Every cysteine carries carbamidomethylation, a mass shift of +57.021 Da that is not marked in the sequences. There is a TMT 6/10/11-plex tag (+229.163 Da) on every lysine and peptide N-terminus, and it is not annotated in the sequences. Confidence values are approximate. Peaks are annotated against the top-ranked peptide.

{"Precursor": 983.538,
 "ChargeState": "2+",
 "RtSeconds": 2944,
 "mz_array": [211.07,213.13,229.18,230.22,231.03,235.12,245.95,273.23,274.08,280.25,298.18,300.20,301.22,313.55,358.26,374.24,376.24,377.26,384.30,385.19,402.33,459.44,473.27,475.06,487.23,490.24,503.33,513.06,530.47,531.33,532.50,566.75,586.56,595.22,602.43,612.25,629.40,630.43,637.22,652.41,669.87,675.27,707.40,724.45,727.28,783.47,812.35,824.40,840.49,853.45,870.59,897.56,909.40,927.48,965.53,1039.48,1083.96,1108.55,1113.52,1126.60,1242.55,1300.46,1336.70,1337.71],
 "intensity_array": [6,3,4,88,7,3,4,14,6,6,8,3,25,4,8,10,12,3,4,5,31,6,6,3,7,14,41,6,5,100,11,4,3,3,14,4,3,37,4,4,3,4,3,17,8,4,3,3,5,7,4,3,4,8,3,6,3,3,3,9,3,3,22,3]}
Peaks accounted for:
531.33	b3
503.33	a3
630.43	b4
402.33	b2
301.22	b1
1336.70	y9
724.45	y4
490.24	y2
273.23	a1
602.43	a4
376.24	y1
532.50	b3+i
374.24	a2
1126.60	y7
727.28	b5
358.26	y1-H2O
927.48	b7
853.45	y5
473.27	y2-NH3
1039.48	y6
840.49	b6
384.30	b2-H2O
707.40	y4-NH3
1242.55	b9
1108.55	y7-H2O
1337.71	y9+i
377.26	y1+i
1113.52	b8
Candidate sequences:
#1 ATEVPLSWESFNK (confidence 99%)
Theoretical neutral mass: 1965.0613 Da; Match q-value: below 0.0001; From protein: Scinderin (Scin, Q60604); Residues: 150-162; Observed mass: 1965.061 Da

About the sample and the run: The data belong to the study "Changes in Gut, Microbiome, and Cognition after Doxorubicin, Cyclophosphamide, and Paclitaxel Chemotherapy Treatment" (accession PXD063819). Material from Mus musculus was analysed. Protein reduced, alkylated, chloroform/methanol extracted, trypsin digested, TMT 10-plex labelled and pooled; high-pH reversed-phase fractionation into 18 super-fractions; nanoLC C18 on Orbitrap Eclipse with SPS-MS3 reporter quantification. Digestion of the proteins employed trypsin. Run on Orbitrap Eclipse. The fragment scans are low resolution (about ±0.5 m/z).